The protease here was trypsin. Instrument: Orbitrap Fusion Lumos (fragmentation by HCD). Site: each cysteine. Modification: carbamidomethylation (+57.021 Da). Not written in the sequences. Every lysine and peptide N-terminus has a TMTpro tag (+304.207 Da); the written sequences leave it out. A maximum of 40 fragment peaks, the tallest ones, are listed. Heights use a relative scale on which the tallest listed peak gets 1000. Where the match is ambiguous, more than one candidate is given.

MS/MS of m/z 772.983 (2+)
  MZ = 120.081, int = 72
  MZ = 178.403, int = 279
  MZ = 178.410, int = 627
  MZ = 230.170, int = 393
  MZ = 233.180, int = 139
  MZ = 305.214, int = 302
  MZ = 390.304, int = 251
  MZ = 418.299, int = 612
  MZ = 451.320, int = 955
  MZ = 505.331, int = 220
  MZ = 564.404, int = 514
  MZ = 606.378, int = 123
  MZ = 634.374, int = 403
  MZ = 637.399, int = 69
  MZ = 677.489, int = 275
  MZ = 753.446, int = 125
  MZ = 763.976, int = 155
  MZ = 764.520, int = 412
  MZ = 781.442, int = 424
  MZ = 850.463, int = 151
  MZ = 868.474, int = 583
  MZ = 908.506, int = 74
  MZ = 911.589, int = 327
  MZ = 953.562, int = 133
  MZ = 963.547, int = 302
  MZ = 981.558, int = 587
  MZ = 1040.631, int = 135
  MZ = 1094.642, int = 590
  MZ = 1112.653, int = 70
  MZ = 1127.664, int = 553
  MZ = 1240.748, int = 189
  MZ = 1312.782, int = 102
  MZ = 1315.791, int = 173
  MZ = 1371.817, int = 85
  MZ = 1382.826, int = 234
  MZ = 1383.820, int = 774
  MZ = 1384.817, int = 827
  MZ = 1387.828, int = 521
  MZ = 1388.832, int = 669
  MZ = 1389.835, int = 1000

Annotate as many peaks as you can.
mz,ion
120.08,imm(F)
305.21,whole tag
390.30,a1
418.30,b1
451.32,y1
505.33,b2
564.40,y2
606.38,a3
634.37,b3
677.49,y3
753.45,a4
763.98,precursor-H2O++
764.52,y4
781.44,b4
850.46,b5-H2O
868.47,b5
911.59,y5
953.56,a6
963.55,b6-H2O
981.56,b6
1040.63,y6
1094.64,b7
1127.66,y7

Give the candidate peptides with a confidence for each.
LSEFSLLK
ID confidence: 99%
Other contenders: none

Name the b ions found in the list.
b1, b2, b3, b4, b5, b6 and b7.

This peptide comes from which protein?
Nesprin-1 (SYNE1, Q8NF91), residues 5124 to 5131.

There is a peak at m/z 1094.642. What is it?
The m/z 1094.642 peak is b7, meaning the first 7 residues (LSEFSLL), charge 1+.